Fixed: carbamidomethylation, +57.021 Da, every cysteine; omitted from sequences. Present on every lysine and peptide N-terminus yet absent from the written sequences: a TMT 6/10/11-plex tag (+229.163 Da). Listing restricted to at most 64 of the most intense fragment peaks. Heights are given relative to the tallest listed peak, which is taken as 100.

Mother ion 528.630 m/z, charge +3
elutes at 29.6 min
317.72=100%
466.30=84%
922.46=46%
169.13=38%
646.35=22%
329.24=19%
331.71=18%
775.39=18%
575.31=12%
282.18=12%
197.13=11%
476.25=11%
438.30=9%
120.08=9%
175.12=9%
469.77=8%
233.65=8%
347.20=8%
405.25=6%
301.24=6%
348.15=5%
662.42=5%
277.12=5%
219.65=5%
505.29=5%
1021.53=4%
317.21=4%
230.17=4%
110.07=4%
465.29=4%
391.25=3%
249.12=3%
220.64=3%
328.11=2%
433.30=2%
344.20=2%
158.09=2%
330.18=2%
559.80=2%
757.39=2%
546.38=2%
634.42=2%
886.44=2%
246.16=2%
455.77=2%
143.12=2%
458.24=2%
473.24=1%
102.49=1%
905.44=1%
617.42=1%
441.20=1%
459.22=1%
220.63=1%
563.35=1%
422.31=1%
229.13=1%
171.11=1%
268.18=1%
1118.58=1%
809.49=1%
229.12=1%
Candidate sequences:
1. VHPVFEAVETAR (prob. 99%)
PTMs: only the fixed ones | Chemical formula: C69[13C]4H115N18[15N]O20 | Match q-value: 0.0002 | Stretches of unproven order: none
Annotation:
110.07 → immonium H
120.08 → immonium F
143.12 → int AV-CO
158.09 → y1-NH3
169.13 → int PV-CO
171.11 → int AV
175.12 → y1
197.13 → int PV
229.12 → int VE
229.13 → y2-NH3
230.17 → whole tag
233.65 → b2^2
246.16 → y2
249.12 → int FE-CO
277.12 → int FE
282.18 → b3^2
301.24 → a1
329.24 → b1
330.18 → y3-NH3
331.71 → b4^2
344.20 → int PVF
347.20 → y3
348.15 → int FEA
405.25 → b5^2
438.30 → a2
458.24 → y4-H2O
459.22 → y4-NH3
466.30 → b2
469.77 → b6^2
473.24 → int PVFE
476.25 → y4
505.29 → b7^2
559.80 → y10^2
563.35 → b3
575.31 → y5
634.42 → a4
646.35 → y6
662.42 → b4
757.39 → y7-H2O
775.39 → y7
809.49 → b5
905.44 → y8-NH3
922.46 → y8
1021.53 → y9
1118.58 → y10

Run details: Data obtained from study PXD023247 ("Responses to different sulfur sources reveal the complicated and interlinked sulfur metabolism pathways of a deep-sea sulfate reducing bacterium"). This sample is of Oceanidesulfovibrio marinus origin. Sample details: run type: fraction series; strain: CS1; material: cells. The protease used was trypsin. Fragmentation by HCD; spectra measured on Q Exactive Plus.